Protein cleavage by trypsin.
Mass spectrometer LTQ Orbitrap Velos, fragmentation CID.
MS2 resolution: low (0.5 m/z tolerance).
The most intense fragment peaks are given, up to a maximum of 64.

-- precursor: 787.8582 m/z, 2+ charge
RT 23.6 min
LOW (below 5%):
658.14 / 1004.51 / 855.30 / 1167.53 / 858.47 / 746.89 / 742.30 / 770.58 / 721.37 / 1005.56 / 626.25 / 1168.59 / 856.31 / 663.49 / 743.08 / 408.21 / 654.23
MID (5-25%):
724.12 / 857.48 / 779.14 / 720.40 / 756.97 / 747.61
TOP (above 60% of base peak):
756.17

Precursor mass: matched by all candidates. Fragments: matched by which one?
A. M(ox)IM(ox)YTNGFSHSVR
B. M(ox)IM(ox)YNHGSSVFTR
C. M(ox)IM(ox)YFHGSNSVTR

C, peptide M(ox)IM(ox)YFHGSNSVTR. Number of matched b and y ions: 4 for A, 4 for B and 8 for C.

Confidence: 0.99
Annotated peaks: {"b3": 408.21, "y7": 720.40, "y7 13C": 721.37, "b6": 855.30, "b6 13C": 856.31, "y8": 857.48, "y8 13C": 858.47, "y9": 1004.51, "y9 13C": 1005.56, "y10": 1167.53, "y10 13C": 1168.59}